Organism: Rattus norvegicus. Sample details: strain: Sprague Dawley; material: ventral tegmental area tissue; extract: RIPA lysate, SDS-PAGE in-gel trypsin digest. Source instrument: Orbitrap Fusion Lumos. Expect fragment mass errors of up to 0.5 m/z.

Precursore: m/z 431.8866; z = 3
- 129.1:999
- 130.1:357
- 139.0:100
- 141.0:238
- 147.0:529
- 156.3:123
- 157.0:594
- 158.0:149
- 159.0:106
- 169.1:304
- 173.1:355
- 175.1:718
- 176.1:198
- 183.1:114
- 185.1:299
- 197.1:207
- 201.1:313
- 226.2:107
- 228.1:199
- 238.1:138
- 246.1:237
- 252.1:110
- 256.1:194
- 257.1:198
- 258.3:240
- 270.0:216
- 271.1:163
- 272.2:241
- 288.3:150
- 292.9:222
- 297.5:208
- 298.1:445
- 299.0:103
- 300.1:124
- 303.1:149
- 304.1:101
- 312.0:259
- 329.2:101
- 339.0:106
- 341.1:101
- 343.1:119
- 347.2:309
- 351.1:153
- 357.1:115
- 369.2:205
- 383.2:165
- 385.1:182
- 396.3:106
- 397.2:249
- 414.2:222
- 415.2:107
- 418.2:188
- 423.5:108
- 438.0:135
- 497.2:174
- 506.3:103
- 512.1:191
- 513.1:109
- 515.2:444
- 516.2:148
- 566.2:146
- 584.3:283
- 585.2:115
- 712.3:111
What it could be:
* SPAEVKS[Phospho]PATVK | good
Molecular formula: C53H93N14O21P | Theoretical neutral mass: 1292.6377 Da | Backbone bonds with an ion: 8 of 11 | Protein's organism: Rattus norvegicus | Residues the ladder does not order: S1-P2, V5-S7
What each peak is:
mz,ion
157.0,a2
147.0,y1
515.2,y5
347.2,y3
185.1,b2
246.1,y2
228.1,y2-H2O or a3
256.1,b3
418.2,y4
385.1,b4
497.2,y5-H2O
516.2,y5 iso1
238.1,b3-H2O
712.3,y7-H3PO4
329.2,y3-H2O